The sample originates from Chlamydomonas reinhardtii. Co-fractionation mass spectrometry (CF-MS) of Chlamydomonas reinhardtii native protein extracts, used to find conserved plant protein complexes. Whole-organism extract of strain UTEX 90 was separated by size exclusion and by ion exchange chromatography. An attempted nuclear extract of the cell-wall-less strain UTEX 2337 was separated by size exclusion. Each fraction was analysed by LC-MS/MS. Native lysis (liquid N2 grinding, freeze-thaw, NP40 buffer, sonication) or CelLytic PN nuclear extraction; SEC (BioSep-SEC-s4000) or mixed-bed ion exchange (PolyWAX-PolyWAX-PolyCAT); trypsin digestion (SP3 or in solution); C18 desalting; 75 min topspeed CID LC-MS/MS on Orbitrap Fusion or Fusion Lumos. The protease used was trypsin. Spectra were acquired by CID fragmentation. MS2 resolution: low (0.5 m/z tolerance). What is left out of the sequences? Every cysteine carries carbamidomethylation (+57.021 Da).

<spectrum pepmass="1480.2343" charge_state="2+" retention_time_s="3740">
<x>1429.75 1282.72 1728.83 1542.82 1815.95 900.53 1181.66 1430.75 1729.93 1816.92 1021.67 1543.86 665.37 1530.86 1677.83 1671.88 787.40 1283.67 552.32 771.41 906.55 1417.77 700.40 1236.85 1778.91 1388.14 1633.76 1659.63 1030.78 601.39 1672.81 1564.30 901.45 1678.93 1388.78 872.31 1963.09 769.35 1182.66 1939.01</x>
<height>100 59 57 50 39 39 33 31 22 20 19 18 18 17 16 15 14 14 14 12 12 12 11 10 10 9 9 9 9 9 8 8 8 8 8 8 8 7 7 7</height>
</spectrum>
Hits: {"AIMGDIVAEPFSGEIFTCDQLLTYLR": 0.99}
PTMs: only the fixed ones
Mass error: +1.1 ppm
Share of listed intensity explained: 92%
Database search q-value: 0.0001
Source protein: Uncharacterized protein (CHLRE_11g478800v5, A0A2K3D8I4)
Species: Chlamydomonas reinhardtii
Order taken from the database: A1-I2, M3-D5, Q20-L21, T23-R26
Annotation: 1429.75 is y(11) | 1282.72 is y(10) | 1728.83 is y(14) | 1542.82 is y(12) | 1815.95 is y(15) | 900.53 is b(9) | 1181.66 is y(9) | 1430.75 is y(11)+i | 1729.93 is y(14)+i | 1816.92 is y(15)+i | 1021.67 is y(8) | 1543.86 is y(12)+i | 665.37 is y(5) | 1530.86 is b(15) | 1677.83 is b(16) | 1671.88 is y(13) | 1283.67 is y(10)+i | 552.32 is y(4) | 771.41 is b(8) | 906.55 is y(7) | 1417.77 is b(14) | 700.40 is b(7) | 1236.85 is y(21)^2 | 1778.91 is b(17) | 1388.14 is y(24)^2 | 1030.78 is y(17)^2 | 601.39 is b(6) | 1672.81 is y(13)+i | 901.45 is b(9)+i | 1678.93 is b(16)+i | 1963.09 is y(16) | 1182.66 is y(9)+i | 1939.01 is b(18)